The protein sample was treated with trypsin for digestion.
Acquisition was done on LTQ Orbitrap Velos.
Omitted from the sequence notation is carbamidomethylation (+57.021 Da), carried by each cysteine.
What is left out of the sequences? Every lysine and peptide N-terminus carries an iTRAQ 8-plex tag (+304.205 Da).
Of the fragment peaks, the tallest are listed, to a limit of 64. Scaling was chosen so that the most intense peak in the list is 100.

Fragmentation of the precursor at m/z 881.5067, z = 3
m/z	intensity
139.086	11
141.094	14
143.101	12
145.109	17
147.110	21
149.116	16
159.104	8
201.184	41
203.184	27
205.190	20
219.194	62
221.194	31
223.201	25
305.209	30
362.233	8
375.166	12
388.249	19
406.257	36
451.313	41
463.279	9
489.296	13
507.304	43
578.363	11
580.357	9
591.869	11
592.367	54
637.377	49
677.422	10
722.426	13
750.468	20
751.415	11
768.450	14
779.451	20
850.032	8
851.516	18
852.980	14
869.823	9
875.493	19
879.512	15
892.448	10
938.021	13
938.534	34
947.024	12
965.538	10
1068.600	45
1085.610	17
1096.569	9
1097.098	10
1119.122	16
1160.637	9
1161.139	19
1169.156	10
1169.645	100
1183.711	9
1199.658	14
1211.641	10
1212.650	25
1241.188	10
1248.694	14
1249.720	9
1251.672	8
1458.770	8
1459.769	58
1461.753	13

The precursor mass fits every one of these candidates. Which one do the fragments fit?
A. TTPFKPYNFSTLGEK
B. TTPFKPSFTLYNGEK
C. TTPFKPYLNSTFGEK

Option A.

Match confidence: 99%
Assignments:
451.313	y1
580.357	y2
637.377	y3
750.468	y4
851.516	y5
938.534	y6
1085.610	y7
1199.658	y8
1459.769	y10
1068.600	y13^2
1119.122	y14^2
406.257	b1
507.304	b2
751.415	b4
1183.711	b5
592.367	b5^2
722.426	b7^2
779.451	b8^2
852.980	b9^2
947.024	b11^2
489.296	b2-H2O
938.021	b11-H2O^2
875.493	precursor-H2O^3
375.166	internal-PYN
677.422	internal-PFK
305.209	tag ion